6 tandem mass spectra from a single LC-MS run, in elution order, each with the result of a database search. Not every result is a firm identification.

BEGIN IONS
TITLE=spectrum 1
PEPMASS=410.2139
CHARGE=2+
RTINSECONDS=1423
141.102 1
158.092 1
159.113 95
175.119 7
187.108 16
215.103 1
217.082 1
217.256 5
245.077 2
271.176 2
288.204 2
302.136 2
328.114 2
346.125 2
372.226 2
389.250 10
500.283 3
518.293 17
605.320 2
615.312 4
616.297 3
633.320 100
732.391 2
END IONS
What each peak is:
175.119	y1 +R
288.204	y2 +L
389.250	y3 +T
518.293	y4 +E
633.320	y5 +D
732.391	y6 +V
187.108	b2 +SV
302.136	b3 +D
158.092	y1-NH3
271.176	y2-NH3
372.226	y3-NH3
500.283	y4-H2O
615.312	y5-H2O
616.297	y5-NH3
159.113	a2
215.103	internal VD
217.082	internal DE-CO
245.077	internal DE
328.114	internal DET-H2O
346.125	internal DET
Best match: SVDETLR
Probability correct: 98%
Modified residues: none; Formula: C33H58N10O14; Theoretical neutral mass: 818.4134 Da; Matched intensity: 97%; Bonds covered: 6 of 6; Observed mass: 818.413 Da

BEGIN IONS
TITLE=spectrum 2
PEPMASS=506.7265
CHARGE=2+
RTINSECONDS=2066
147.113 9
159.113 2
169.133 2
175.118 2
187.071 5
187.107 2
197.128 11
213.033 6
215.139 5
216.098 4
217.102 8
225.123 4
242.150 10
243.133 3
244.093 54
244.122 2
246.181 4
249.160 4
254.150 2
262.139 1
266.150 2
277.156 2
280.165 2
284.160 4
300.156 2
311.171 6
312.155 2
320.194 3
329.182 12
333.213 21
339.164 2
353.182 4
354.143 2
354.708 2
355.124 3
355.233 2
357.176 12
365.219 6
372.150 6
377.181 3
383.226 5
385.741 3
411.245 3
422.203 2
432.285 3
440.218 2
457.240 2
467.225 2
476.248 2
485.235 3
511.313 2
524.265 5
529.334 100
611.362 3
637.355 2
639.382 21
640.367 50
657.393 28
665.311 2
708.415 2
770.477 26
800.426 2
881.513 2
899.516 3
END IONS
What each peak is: -
Best match: unknown
Observed mass: 1011.438 Da
Some peaks fit a peptide that may have been co-isolated: GGEIQPVSVK (2+), giving y1 147.113, b3 244.093, y2 246.181, y3 333.213, b4 357.176, y4 432.285, b5 485.235, y5 529.334, y6 657.393, y7 770.477, y8 899.516

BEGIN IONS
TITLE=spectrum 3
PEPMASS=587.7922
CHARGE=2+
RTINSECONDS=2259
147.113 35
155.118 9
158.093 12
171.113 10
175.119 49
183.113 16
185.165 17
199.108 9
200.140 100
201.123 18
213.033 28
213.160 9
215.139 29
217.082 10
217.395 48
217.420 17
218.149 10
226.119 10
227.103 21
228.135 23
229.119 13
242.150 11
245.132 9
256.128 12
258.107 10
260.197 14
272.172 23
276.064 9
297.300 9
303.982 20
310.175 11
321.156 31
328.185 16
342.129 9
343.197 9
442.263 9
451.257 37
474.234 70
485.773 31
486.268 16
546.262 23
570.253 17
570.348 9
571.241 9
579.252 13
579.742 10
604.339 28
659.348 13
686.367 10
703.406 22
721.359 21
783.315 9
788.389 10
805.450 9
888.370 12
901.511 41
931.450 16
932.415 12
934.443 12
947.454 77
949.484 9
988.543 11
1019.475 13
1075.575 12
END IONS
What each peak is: -
Best match: no confident match
Observed mass: 1173.570 Da
Some peaks fit a peptide that may have been co-isolated: VSSPTVNTTLR (2+), giving y1 175.119, y5 604.339, y6 703.406, y8 901.511, y9 988.543, y10 1075.575

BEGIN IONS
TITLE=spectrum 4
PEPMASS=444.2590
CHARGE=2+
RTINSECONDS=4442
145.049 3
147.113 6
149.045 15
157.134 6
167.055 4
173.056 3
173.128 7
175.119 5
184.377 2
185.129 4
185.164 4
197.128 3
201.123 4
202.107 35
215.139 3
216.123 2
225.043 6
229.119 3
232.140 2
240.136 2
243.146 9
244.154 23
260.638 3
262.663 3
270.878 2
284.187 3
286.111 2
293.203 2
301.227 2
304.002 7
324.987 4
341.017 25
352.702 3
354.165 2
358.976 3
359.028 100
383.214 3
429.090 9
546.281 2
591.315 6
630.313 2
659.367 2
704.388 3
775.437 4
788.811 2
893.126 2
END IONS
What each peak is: -
Best match: no reliable match
Observed mass: 886.503 Da

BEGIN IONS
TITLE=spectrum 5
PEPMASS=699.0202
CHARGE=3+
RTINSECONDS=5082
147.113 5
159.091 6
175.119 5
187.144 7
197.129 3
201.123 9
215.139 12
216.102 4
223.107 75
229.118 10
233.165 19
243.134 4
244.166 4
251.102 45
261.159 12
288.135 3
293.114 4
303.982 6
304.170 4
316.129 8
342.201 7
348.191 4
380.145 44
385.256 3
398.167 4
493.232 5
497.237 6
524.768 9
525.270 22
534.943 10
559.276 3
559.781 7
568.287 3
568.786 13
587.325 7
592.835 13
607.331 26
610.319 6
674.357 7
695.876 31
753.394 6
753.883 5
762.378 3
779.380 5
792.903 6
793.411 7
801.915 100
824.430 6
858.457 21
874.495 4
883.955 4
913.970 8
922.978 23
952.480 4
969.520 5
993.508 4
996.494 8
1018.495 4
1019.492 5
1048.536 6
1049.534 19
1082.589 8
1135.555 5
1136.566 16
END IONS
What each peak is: -
Best match: no reliable match
Observed mass: 2094.039 Da

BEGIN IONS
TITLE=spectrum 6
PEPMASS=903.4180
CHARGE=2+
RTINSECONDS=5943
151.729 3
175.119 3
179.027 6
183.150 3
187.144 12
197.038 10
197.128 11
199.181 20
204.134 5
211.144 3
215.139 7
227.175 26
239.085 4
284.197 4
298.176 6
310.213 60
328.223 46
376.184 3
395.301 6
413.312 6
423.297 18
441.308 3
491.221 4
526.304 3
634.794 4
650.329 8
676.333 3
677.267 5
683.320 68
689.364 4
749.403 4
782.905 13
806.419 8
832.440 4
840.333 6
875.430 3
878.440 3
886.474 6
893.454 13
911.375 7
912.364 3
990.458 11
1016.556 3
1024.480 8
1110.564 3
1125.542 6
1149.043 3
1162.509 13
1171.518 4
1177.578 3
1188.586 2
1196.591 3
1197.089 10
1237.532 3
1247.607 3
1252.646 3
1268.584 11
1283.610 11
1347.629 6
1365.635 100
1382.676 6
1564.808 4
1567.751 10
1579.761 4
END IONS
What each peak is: -
Best match: no peptide assigned
Observed mass: 1804.821 Da

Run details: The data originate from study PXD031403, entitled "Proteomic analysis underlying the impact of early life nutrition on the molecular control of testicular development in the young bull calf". The sample analysed here came from Bos taurus. Sample conditions: material: testes parenchyma. Proteins were proteolysed with trypsin. Setup: Q Exactive, HCD.